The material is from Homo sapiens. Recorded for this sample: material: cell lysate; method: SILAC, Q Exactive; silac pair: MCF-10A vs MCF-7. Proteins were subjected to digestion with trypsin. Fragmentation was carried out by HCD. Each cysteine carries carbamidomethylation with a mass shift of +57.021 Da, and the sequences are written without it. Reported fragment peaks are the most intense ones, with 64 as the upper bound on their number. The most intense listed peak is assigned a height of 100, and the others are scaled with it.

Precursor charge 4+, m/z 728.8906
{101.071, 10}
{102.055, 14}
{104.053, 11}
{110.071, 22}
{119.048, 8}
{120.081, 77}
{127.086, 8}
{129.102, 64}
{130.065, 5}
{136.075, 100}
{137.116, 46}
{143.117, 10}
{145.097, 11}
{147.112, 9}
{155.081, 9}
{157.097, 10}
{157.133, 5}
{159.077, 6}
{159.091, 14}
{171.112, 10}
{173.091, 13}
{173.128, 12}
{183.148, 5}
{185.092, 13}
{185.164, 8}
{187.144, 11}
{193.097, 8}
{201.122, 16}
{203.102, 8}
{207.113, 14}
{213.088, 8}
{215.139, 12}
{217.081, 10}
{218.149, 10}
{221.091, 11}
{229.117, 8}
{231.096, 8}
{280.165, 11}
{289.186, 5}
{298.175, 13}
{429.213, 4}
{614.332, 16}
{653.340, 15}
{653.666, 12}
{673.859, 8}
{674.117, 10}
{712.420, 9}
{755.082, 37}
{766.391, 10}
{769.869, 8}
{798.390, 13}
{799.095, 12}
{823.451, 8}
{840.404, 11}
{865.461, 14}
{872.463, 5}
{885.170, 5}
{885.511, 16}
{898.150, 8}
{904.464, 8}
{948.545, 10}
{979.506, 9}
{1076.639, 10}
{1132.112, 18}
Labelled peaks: 101.071 Q immonium | 102.055 E immonium | 104.053 M immonium | 110.071 H immonium | 120.081 F immonium | 127.086 internal-GP-CO | 129.102 y1-H2O | 136.075 Y immonium | 143.117 internal-GI-CO | 145.097 y3++ | 147.112 y1 | 155.081 internal-GP | 157.097 internal-PS-CO | 159.091 W immonium | 171.112 internal-GI | 185.092 internal-PS | 187.144 internal-TI-CO | 193.097 a2 | 201.122 y2-NH3 | 215.139 internal-TI | 218.149 y2 | 221.091 b2 | 280.165 internal-PSL-H2O | 289.186 y3 | 298.175 internal-PSL | 429.213 internal-PSLM | 712.420 y13++ | 755.082 y21+++ | 865.461 y24+++ | 948.545 y9 | 1076.639 y10 | 1132.112 y21++
Peptide: YGPSLMPGGNKEAWPHIKTIFQGIAAK selected as M+1 - 0.90
Modified residues: none | Chemical formula: C135H207N35O35S | Calculated mass: 2910.5215 Da | Matched intensity: 64% | Bonds covered: 9 of 26 | Protein match: 6-phosphogluconate dehydrogenase, decarboxylating (PGD, P52209) | Residues: 137-163 | Neutral mass: 2911.533 Da (M+1 peak) | Stretches of unproven order: Y1-G2, S4-M6, P7-W14, P15-I17, T19-I24